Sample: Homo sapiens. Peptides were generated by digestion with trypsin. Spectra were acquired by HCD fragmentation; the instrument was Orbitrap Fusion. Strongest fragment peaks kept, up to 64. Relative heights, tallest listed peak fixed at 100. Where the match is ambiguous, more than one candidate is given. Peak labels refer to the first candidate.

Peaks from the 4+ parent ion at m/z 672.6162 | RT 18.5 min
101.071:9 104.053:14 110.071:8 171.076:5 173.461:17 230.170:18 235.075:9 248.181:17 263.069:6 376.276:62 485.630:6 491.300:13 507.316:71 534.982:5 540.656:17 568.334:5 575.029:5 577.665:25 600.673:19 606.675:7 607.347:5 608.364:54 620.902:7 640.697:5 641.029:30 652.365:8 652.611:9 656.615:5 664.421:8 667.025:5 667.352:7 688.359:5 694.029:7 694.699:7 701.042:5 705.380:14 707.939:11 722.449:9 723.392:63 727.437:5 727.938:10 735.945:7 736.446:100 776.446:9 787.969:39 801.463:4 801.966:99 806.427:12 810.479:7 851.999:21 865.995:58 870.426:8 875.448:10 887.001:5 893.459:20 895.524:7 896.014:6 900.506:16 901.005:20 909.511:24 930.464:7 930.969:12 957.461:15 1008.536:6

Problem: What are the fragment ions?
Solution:
- 376.276: y1 +K[+229.1629]
- 507.316: y2 +M
- 608.364: y3 +T
- 723.392: y4 +D
- 870.426: y5 +M[+15.9949]
- 957.461: y6 +S
- 620.902: b7++
- 664.421: b8++ +S
- 707.939: b9++ +S
- 736.446: b10++ +G
- 491.300: b10+++
- 801.966: b11++ +M
- 534.982: b11+++
- 865.995: b12++ +Q
- 577.665: b12+++
- 909.511: b13++ +S
- 606.675: b13+++
- 694.029: b15+++ +M[+15.9949]D
- 705.380: y4-H2O
- 806.427: y5-CH4SO
- 893.459: y6-CH4SO
- 727.437: b10-H2O++
- 727.938: b10-NH3++
- 900.506: b13-H2O++
- 901.005: b13-NH3++
- 656.615: precursor-CH4SO++++
- 235.075: internal-SM[+15.9949]
- 263.069: internal-M[+15.9949]D
- 101.071: Imm-Q
- 104.053: Imm-M
- 230.170: tag ion

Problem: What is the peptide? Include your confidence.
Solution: [+229.1629]-K[+229.1629]GRPMVISSGMQSM[+15.9949]DTMK[+229.1629] [0.99]

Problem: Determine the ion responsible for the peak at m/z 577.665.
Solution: mz=577.665; ion=b12+++; description=the first 12 residues (KGRPMVISSGMQ), charge 3+

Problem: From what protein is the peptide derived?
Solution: N-acetylneuraminate-9-phosphate synthase (NANS, Q9NR45), residues 149 to 166.

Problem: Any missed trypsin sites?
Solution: 1, after K1.

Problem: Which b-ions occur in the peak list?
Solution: b7, b8, b9, b10, b11, b12, b13 and b15.